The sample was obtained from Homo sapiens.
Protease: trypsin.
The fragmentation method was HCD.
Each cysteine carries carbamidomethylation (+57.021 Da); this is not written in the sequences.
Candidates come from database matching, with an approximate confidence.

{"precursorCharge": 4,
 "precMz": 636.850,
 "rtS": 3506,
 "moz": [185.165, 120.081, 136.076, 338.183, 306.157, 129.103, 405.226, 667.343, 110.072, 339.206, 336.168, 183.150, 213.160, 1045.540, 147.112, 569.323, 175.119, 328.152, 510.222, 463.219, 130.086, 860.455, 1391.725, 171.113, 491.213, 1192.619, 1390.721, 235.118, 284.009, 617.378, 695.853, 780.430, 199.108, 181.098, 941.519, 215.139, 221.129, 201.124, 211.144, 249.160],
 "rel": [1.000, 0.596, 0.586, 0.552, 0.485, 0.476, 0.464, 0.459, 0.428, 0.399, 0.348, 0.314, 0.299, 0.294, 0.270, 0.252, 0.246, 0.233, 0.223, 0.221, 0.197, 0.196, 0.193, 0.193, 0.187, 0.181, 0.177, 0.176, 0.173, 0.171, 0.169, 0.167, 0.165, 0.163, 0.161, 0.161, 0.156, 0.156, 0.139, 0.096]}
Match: IVPAHVPTPIQPTFGGATHSAFGLK as its M+1 isotope, 90%
Chemical formula: C119H183N31O31 | Calculated mass: 2542.3696 Da | Explained intensity: 49% | Bond coverage: 7 of 24 | Neutral mass: 2543.371 Da (M+1 peak)
Interpreted peaks:
- immonium H, 110.072
- immonium F, 120.081
- y1-H2O, 129.103
- y1-NH3, 130.086
- y1, 147.112
- a2, 185.165
- b2, 213.160
- PAH internal, 306.157
- VPAH internal, 405.226
- b6, 617.378
- y14++, 695.853
- y8, 860.455
- y11, 1045.540
- y12, 1192.619
- y14, 1390.721
- y14 isotope, 1391.725